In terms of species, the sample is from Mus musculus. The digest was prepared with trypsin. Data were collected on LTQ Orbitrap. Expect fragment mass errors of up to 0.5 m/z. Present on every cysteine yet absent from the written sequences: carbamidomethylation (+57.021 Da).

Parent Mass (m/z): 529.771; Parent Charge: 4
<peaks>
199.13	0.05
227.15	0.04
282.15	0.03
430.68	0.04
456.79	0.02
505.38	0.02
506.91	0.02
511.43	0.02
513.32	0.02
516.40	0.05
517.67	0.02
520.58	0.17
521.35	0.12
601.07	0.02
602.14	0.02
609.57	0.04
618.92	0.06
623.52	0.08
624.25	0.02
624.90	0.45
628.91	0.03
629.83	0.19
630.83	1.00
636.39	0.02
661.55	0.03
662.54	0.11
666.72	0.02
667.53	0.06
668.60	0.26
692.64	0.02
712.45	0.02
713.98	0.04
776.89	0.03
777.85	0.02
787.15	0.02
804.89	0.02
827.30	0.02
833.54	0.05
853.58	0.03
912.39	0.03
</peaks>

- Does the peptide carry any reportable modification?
  Yes, the peptide carries a heavy SILAC label on K18.

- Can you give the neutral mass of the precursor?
  The value is 2115.055 Da, the product of (m/z − 1.00728) and 4.

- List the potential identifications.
  LLSHLEETQHTISTDEEK(+6.02) (99%)

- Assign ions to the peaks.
  a2 at 199.13, b2 at 227.15, y2 at 282.15, y16-18(3+) at 624.90, y16(3+) at 630.83, b11-18(2+) at 636.39, y17-18(3+) at 662.54, y17(3+) at 668.60, y13(2+) at 776.89, y14(2+) at 833.54, b15(2+) at 853.58

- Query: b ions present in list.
  b2 and b15.